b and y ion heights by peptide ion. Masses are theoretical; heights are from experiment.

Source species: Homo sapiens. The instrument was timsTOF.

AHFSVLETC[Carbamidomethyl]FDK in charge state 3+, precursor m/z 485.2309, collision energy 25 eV
262.140 ... 24 "y(2)"
328.182 ... 47 "b(6)²⁺"
335.647 ... 54 "y(5)²⁺"
356.172 ... 19 "b(3)"
409.208 ... 100 "y(3)"
443.204 ... 31 "b(4)"
542.272 ... 14 "b(5)"
569.239 ... 26 "y(4)"
654.290 ... 23 "b(11)²⁺"
655.356 ... 22 "b(6)"
670.286 ... 65 "y(5)"
784.399 ... 20 "b(7)"
799.329 ... 17 "y(6)"
912.413 ... 20 "y(7)"

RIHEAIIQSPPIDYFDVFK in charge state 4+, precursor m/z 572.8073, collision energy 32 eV
294.181 ... 20 "y(2)"
304.169 ... 76 "b(5)²⁺"
360.711 ... 91 "b(6)²⁺"
393.250 ... 85 "y(3)"
407.251 ... 20 "b(3)"
417.253 ... 76 "b(7)²⁺"
481.283 ... 44 "b(8)²⁺"
508.277 ... 63 "y(4)"
524.799 ... 40 "b(9)²⁺"
536.294 ... 54 "b(4)"
572.290 ... 86 "y(9)²⁺"
573.325 ... 48 "b(10)²⁺"
607.331 ... 100 "b(5)"
620.816 ... 38 "y(10)²⁺"
655.345 ... 30 "y(5)"
678.393 ... 32 "b(12)²⁺"
720.415 ... 25 "b(6)"
728.361 ... 30 "y(12)²⁺"
818.408 ... 32 "y(6)"
833.499 ... 45 "b(7)"
841.445 ... 40 "y(14)²⁺"
933.435 ... 76 "y(7)"
961.558 ... 39 "b(8)"
1046.519 ... 41 "y(8)"
1048.590 ... 19 "b(9)"
1143.572 ... 29 "y(9)"

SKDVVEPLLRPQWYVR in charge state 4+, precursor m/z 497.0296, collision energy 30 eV
331.161 ... 33 "b(3)"
424.724 ... 30 "y(6)²⁺"
430.230 ... 33 "b(4)"
437.251 ... 23 "y(3)"
502.775 ... 34 "y(7)²⁺"
529.298 ... 28 "b(5)"
559.317 ... 100 "y(8)²⁺"
615.859 ... 86 "y(9)²⁺"
623.330 ... 33 "y(4)"
658.341 ... 30 "b(6)"
664.385 ... 79 "y(10)²⁺"
728.907 ... 19 "y(11)²⁺"
751.389 ... 28 "y(5)"
778.441 ... 39 "y(12)²⁺"
848.441 ... 45 "y(6)"

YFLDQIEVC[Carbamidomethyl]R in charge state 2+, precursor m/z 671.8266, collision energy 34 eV
311.139 ... 30 "b(2)"
335.150 ... 24 "y(2)"
424.223 ... 45 "b(3)"
434.218 ... 35 "y(3)"
539.250 ... 51 "b(4)"
563.261 ... 100 "y(4)"
667.309 ... 18 "b(5)"
676.345 ... 27 "y(5)"
780.393 ... 17 "b(6)"
804.403 ... 33 "y(6)"
909.435 ... 22 "b(7)"
919.430 ... 23 "y(7)"
1032.514 ... 26 "y(8)"
1179.583 ... 12 "y(9)"

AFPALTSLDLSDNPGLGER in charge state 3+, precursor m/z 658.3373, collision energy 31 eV
314.674 ... 100 "y(6)²⁺"
361.183 ... 28 "y(3)"
371.696 ... 77 "y(7)²⁺"
474.267 ... 55 "y(4)"
500.287 ... 40 "b(5)"
531.289 ... 57 "y(5)"
601.334 ... 43 "b(6)"
628.341 ... 38 "y(6)"
688.366 ... 33 "b(7)"
742.384 ... 54 "y(7)"
801.451 ... 48 "b(8)"
857.411 ... 93 "y(8)"
877.950 ... 38 "y(17)²⁺"
916.477 ... 58 "b(9)"
944.443 ... 26 "y(9)"
1057.527 ... 22 "y(10)"
1116.594 ... 25 "b(11)"
1172.554 ... 27 "y(11)"
1231.620 ... 24 "b(12)"
1285.638 ... 21 "y(12)"
1372.670 ... 32 "y(13)"

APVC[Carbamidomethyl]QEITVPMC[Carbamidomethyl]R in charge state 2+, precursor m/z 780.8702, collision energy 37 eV
428.196 ... 51 "b(4)"
556.255 ... 44 "b(5)"
563.243 ... 57 "y(4)"
662.311 ... 64 "y(5)"
685.297 ... 100 "b(6)"
763.359 ... 19 "y(6)"
798.381 ... 21 "b(7)"
876.443 ... 52 "y(7)"
899.429 ... 41 "b(8)"
998.498 ... 38 "b(9)"
1005.486 ... 60 "y(8)"
1133.544 ... 59 "y(9)"